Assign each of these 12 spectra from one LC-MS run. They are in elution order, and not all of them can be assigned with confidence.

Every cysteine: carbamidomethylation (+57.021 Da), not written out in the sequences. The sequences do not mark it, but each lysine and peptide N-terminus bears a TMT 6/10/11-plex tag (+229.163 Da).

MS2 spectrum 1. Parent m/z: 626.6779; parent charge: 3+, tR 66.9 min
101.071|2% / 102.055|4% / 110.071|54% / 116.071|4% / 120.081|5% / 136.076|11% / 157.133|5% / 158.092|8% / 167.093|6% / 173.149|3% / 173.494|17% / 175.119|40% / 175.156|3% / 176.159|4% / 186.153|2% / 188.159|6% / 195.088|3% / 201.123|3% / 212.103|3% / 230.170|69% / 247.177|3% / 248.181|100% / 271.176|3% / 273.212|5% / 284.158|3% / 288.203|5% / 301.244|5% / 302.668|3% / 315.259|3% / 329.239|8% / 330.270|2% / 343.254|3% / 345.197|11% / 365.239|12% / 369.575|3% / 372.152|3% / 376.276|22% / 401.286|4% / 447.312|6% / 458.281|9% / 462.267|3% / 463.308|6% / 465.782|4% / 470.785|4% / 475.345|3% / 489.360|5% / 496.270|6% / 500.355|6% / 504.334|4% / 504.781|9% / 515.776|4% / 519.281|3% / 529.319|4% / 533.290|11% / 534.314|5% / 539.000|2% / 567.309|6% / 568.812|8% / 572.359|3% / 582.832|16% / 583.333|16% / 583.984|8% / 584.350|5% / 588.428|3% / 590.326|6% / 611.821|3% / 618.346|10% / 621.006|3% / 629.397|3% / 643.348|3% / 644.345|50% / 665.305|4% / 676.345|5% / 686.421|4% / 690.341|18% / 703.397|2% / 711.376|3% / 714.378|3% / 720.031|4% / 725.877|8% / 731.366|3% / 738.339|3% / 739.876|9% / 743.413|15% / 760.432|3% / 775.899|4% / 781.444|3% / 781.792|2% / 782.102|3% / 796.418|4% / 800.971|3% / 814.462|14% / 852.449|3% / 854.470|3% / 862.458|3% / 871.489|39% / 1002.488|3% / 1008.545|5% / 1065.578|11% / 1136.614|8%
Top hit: GLCVPGGGFSRVSSIR (50%)
Fragment annotation: 120.081 is immonium F | 158.092 is y_1-NH3 | 175.119 is y_1 | 230.170 is cleaved tag | 271.176 is y_2-NH3 | 288.203 is y_2 | 462.267 is y_4 | 496.270 is y_9-NH3 2+ | 504.781 is y_9 2+ | 533.290 is y_10 2+ | 621.006 is prec-NH3 3+ | 731.366 is y_14-NH3 2+ | 739.876 is y_14 2+ | 796.418 is y_15 2+ | 852.449 is b_15 2+ | 1008.545 is y_9 | 1065.578 is y_10

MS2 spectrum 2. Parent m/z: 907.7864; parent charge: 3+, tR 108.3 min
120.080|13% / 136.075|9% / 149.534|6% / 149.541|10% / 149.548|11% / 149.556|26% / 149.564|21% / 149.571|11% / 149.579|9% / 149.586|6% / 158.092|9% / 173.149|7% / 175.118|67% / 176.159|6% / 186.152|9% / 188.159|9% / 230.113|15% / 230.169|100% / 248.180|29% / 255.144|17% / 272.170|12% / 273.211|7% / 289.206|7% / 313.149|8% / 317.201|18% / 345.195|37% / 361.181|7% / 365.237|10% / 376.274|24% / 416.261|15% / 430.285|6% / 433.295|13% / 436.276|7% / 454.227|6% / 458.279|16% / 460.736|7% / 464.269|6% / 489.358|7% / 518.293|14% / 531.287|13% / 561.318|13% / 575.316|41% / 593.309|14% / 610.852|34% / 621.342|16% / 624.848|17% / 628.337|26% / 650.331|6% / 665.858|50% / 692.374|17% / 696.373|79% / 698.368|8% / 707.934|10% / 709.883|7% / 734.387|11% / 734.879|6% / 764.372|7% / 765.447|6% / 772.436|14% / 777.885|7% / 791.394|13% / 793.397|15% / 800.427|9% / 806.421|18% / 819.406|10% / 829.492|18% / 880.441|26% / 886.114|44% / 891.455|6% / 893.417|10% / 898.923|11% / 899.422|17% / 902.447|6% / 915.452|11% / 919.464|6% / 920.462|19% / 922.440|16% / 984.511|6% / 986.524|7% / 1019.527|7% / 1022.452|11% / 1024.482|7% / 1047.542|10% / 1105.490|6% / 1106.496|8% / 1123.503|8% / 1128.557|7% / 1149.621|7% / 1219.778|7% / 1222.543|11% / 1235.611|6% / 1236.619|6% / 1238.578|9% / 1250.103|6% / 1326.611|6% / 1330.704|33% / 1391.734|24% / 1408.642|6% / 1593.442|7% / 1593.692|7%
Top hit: no peptide assigned
Seems to contain ions of: SFEGNEETFLCPR [z=2] - 175.118 is y_1 | 272.170 is y_2 | 464.269 is b_2 | 593.309 is b_3 | 650.331 is b_4 | 764.372 is b_5 | 793.397 is y_6 | 893.417 is b_6 | 922.440 is y_7 | 1123.503 is b_8

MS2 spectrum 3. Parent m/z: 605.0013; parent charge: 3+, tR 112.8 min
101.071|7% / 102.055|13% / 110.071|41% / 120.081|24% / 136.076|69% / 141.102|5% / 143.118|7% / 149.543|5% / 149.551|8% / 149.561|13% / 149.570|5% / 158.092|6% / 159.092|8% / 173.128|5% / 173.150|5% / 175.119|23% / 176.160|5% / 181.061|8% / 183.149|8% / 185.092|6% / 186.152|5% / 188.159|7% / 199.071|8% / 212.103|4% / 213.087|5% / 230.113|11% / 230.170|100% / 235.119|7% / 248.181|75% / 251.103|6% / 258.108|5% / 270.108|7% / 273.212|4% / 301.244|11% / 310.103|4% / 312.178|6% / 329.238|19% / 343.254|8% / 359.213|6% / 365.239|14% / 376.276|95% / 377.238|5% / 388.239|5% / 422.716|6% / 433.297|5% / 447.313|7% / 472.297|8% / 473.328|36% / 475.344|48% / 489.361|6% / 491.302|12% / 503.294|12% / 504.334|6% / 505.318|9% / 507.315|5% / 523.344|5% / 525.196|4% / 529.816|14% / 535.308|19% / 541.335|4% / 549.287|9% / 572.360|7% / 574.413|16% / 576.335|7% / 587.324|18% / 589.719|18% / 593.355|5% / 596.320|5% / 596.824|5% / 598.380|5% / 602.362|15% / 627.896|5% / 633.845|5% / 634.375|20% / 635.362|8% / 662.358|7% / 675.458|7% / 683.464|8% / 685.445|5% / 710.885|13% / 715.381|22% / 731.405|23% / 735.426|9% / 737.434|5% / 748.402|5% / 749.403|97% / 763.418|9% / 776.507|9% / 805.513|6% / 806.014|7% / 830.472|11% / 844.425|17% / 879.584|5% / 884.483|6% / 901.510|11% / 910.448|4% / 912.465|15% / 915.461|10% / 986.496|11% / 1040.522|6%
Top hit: not identified
Seems to contain ions of: EIDQEAAVEVSQLR [z=3] - 175.119 is y_1 | 472.297 is b_2 | 503.294 is y_4 | 587.324 is b_3 | 602.362 is y_5 | 715.381 is b_4 | 731.405 is y_6 | 830.472 is y_7 | 844.425 is b_5 | 901.510 is y_8 | 915.461 is b_6 | 986.496 is b_7

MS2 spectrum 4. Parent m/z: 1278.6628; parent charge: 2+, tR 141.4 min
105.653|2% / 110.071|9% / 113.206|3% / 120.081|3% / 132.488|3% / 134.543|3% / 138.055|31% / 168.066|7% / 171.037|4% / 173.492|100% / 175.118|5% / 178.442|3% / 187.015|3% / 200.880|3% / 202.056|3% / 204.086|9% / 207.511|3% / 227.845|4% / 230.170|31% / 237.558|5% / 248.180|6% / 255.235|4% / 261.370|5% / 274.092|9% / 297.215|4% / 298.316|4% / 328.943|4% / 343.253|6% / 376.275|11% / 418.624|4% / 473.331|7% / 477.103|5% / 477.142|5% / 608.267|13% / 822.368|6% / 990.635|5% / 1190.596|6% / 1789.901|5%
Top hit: no peptide assigned

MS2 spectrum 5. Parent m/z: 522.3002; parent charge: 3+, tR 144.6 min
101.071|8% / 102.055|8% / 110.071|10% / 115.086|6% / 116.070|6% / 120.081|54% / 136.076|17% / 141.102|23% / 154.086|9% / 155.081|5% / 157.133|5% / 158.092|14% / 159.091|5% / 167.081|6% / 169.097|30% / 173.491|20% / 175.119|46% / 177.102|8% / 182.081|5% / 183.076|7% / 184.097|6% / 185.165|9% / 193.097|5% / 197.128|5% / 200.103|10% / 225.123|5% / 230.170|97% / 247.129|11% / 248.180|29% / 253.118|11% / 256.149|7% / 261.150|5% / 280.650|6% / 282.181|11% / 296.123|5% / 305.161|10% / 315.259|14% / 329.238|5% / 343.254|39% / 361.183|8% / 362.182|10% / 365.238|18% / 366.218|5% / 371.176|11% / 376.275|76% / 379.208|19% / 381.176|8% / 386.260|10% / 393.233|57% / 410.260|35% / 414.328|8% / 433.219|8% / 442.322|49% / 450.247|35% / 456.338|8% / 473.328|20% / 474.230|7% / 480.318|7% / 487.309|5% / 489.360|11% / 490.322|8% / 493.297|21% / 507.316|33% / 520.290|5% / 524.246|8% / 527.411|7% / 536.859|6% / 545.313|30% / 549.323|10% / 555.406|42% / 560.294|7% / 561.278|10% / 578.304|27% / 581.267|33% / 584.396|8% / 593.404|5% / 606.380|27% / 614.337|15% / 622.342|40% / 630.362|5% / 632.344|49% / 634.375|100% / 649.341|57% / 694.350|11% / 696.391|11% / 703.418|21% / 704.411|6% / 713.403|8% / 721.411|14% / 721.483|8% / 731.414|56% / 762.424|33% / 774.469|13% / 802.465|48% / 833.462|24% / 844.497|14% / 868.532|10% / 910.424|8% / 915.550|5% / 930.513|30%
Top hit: unidentified
Seems to contain ions of: YQIPALAQAGFR [z=3] - 175.119 is y_1 | 379.208 is y_3 | 450.247 is y_4 | 578.304 is y_5 | 634.375 is b_3 | 649.341 is y_6 | 762.424 is y_7 | 802.465 is b_5 | 833.462 is y_8 | 915.550 is b_6 | 930.513 is y_9

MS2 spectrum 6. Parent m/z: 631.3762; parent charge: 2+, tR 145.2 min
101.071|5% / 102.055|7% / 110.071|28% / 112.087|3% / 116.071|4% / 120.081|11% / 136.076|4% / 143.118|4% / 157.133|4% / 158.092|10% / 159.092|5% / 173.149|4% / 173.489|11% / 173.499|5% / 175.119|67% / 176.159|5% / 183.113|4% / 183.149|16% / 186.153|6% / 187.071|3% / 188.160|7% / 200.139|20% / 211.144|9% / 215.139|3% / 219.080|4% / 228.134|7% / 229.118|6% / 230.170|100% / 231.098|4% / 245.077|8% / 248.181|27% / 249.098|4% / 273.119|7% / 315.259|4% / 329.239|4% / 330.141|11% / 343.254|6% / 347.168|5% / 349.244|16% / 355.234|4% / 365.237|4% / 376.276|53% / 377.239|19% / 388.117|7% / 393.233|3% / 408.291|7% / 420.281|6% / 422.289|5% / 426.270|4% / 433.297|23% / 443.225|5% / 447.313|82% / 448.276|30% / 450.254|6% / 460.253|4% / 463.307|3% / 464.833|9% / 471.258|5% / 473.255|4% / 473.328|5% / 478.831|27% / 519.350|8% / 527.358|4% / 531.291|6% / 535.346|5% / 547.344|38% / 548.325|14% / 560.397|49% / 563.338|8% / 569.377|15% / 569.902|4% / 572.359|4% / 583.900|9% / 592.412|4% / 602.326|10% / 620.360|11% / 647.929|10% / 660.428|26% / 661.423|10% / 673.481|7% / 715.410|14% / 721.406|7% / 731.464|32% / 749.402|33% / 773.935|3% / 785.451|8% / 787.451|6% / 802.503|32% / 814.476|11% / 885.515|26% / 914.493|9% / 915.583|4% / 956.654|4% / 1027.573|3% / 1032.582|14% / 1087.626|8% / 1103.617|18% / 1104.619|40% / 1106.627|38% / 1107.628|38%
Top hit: FVAIGPTTAR (25%); else FAVIGPTTAR (10%)
The peaks leave doubt about the order of one residue pair.
Fragment annotation for the leading candidate: 112.087 is immonium R-NH3 | 120.081 is immonium F | 158.092 is y_1-NH3 | 175.119 is y_1 | 230.170 is cleaved tag | 349.244 is a_1 | 377.239 is b_1 | 519.350 is a_3 | 547.344 is b_3 | 602.326 is y_6 | 660.428 is b_4 | 715.410 is y_7 | 885.515 is y_9 | 1087.626 is b_9

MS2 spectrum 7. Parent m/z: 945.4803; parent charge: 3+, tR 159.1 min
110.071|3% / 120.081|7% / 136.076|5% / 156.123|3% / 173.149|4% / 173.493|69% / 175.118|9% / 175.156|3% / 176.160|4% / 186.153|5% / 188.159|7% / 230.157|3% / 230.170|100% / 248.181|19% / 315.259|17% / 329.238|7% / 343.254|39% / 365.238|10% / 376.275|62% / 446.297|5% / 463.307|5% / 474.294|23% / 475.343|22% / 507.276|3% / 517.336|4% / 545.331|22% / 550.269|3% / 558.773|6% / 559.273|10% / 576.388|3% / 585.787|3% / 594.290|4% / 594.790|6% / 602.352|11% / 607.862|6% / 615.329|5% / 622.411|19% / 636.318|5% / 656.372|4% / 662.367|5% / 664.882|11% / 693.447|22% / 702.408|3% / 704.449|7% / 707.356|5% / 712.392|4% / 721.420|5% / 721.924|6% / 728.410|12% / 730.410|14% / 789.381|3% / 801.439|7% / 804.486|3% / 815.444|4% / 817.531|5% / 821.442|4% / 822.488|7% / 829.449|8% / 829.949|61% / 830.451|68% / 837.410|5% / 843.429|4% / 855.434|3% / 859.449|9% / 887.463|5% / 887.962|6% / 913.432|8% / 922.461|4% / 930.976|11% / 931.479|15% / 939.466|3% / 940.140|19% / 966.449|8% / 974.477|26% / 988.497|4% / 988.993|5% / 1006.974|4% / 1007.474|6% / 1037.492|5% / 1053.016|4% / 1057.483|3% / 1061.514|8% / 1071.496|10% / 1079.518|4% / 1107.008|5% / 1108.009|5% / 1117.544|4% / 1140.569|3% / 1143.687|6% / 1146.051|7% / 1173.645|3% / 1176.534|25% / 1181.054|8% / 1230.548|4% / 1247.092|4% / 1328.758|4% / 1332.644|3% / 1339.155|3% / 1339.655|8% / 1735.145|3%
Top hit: not identified
Seems to contain ions of: QAEGLSEDGAAMAVEPTQIQLSK [z=3] - 376.275 is y_1 | 463.307 is y_2 | 576.388 is y_3 | 615.329 is b_4 | 704.449 is y_4 | 728.410 is b_5 | 815.444 is b_6 | 817.531 is y_5 | 1143.687 is y_8

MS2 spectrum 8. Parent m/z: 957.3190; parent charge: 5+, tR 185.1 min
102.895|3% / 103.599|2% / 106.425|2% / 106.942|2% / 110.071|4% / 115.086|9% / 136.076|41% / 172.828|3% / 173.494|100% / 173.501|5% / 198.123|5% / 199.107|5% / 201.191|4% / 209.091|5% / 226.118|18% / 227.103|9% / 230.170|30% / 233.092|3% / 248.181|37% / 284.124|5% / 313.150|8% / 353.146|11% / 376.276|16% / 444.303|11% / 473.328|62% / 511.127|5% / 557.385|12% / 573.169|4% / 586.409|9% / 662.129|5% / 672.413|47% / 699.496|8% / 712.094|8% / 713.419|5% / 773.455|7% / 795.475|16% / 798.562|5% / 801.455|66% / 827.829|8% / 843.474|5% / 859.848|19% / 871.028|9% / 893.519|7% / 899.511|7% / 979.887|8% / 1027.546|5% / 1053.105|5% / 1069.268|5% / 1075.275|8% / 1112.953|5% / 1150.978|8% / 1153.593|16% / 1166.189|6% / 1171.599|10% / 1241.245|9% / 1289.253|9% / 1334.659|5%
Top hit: not identified

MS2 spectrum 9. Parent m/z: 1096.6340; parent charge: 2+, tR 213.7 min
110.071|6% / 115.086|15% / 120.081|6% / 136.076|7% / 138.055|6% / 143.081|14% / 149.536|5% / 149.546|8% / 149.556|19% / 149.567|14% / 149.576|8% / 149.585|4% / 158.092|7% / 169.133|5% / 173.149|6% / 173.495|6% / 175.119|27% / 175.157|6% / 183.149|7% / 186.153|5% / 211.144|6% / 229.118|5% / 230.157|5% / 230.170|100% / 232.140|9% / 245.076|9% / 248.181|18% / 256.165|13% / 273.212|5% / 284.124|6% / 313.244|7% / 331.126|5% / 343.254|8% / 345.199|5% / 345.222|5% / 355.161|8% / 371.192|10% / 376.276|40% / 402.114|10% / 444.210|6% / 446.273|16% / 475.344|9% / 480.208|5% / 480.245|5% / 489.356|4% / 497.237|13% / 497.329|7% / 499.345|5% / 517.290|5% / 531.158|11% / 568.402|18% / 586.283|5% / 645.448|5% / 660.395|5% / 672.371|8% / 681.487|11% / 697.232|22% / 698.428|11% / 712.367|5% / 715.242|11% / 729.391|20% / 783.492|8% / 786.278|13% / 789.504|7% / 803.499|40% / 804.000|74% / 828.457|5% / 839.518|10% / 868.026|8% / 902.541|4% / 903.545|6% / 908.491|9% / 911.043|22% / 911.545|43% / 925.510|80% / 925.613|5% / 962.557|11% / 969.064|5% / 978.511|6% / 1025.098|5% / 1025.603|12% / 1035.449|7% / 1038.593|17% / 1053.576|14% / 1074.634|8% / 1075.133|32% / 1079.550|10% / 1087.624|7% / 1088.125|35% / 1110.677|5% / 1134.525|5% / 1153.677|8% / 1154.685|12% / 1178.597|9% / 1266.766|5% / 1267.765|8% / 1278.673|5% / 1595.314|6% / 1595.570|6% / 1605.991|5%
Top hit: no reliable match

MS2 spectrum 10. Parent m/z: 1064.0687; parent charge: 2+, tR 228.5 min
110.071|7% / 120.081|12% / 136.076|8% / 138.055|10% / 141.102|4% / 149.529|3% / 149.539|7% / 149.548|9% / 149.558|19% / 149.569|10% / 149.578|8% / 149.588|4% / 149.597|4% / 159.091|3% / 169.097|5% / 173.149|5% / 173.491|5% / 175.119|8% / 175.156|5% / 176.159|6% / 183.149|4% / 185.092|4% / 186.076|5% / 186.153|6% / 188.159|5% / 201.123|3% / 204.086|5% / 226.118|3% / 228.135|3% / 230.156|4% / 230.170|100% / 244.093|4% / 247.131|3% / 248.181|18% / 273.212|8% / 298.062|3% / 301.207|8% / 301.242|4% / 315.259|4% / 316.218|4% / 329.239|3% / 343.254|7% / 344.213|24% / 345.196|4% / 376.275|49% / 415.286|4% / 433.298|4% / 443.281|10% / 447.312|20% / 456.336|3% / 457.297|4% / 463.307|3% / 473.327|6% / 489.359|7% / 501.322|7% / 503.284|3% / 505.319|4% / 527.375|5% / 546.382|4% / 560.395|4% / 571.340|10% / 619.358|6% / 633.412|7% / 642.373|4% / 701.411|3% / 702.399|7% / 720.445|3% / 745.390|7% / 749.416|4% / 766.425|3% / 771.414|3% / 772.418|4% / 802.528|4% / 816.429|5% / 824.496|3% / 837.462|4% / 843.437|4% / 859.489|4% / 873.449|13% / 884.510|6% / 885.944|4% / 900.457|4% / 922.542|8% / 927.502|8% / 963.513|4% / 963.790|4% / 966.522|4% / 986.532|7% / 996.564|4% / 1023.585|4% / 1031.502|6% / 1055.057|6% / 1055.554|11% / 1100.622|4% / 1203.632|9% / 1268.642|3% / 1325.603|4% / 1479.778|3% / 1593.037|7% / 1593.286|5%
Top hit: no peptide assigned
Seems to contain ions of: NVQAEEMVEFSSGLK [z=2] - 376.275 is y_1 | 443.281 is b_2 | 489.359 is y_2 | 546.382 is y_3 | 571.340 is b_3 | 633.412 is y_4 | 642.373 is b_4 | 720.445 is y_5 | 900.457 is b_6 | 1031.502 is b_7

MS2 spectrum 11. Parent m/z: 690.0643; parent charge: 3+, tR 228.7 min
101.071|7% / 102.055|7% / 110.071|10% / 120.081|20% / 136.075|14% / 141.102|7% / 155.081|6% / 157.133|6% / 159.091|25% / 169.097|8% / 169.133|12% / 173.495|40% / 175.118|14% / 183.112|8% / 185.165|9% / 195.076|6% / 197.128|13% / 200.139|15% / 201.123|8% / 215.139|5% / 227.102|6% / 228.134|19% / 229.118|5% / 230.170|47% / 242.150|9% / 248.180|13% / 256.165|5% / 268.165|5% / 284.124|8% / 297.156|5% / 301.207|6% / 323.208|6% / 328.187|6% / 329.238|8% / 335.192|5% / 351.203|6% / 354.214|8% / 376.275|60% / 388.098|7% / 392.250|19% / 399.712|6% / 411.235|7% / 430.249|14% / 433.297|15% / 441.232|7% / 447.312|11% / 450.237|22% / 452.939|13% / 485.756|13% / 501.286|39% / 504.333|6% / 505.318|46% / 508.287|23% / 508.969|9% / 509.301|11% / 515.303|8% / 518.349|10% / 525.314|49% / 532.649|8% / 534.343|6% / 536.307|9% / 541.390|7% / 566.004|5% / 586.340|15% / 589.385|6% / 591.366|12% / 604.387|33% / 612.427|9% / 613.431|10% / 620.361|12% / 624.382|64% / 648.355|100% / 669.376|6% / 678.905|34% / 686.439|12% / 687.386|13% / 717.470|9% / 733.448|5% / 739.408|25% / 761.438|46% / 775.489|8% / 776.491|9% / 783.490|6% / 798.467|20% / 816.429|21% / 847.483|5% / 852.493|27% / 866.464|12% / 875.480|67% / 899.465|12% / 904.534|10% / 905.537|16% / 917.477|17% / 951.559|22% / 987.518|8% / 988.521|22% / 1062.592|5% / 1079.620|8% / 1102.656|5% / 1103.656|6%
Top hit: AEAFINLQVIDVPGPVR with an M+1 precursor (90%)
Bonds covered: 13 of 16
Fragment annotation: 101.071 is immonium Q | 102.055 is immonium E | 120.081 is immonium F | 175.118 is y_1 | 230.170 is cleaved tag | 301.207 is b_1 | 328.187 is internal-VID | 351.203 is internal-VPGP | 354.214 is y_3-NH3 | 411.235 is y_4-NH3 | 430.249 is b_2 | 501.286 is b_3 | 508.287 is y_5-NH3 | 525.314 is y_5 | 620.361 is a_4 | 624.382 is y_6 | 648.355 is b_4 | 733.448 is a_5 | 739.408 is y_7 | 761.438 is b_5 | 847.483 is a_6 | 852.493 is y_8 | 875.480 is b_6 | 951.559 is y_9 | 1062.592 is y_10-NH3 | 1079.620 is y_10

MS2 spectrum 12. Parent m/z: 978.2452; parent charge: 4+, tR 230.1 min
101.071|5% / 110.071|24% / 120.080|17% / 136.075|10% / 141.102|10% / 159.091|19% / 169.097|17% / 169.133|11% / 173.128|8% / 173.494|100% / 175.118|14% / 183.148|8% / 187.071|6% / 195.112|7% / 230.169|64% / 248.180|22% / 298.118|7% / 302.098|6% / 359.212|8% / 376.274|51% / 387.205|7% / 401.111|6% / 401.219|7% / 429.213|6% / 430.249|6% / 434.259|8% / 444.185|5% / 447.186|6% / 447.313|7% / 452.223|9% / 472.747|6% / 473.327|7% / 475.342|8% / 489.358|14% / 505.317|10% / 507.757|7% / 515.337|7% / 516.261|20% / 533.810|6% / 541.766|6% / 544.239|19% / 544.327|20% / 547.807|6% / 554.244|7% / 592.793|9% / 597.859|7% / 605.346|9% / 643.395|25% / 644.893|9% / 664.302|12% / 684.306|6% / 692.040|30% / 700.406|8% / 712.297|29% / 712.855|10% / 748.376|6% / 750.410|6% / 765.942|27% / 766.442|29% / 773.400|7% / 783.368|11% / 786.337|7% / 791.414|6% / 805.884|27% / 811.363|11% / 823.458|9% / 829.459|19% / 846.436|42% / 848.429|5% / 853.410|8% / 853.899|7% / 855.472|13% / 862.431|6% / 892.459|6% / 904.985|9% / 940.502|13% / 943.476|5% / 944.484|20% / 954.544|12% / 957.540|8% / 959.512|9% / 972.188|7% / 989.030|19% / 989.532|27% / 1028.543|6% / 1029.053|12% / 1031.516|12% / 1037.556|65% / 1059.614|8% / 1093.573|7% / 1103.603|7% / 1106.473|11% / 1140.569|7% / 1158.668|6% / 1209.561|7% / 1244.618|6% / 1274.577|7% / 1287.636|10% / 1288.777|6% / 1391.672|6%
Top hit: unidentified

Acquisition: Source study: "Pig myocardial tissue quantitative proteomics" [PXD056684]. Origin (species): Sus scrofa domesticus. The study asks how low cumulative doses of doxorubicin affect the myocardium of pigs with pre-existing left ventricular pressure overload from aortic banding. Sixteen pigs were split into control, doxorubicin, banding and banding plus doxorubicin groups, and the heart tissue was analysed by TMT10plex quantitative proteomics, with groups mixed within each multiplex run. The sample: strain: Large White; material: myocardial tissue. Enzyme used for proteolysis: trypsin. Spectra were acquired by HCD fragmentation; the instrument was Orbitrap Fusion.